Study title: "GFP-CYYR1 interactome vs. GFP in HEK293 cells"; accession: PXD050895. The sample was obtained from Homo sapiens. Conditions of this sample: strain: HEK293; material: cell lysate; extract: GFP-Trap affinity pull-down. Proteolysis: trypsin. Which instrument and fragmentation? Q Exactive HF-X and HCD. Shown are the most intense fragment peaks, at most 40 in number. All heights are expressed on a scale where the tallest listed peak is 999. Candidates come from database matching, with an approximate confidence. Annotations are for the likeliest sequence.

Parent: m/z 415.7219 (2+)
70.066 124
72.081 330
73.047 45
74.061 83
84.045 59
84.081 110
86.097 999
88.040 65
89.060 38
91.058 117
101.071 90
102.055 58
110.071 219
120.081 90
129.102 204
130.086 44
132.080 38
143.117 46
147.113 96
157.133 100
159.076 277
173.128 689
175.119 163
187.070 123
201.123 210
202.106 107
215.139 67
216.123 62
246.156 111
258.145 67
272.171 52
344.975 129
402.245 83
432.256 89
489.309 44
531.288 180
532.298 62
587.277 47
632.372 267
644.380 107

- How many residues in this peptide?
  7 residues long.

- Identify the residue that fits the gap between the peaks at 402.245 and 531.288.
  The distance between the peaks is 129.043, which fits the residue mass of glutamate (E), 129.043.

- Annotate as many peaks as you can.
  - 86.097: imm L/I
- 159.076: a2
- 531.288: y4
- 175.119: y1
- 187.070: b2
- 402.245: y3
- 88.040: a1
- 84.045: imm E-H2O
- 102.055: imm E

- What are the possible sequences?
  1. DALENLR: 95%

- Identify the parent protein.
  B-cell lymphoma/leukemia 10 (BCL10, O95999), residues 19 to 25.

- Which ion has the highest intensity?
  The signal at m/z 86.097 is annotated imm L/I: the immonium ion of leucine or isoleucine.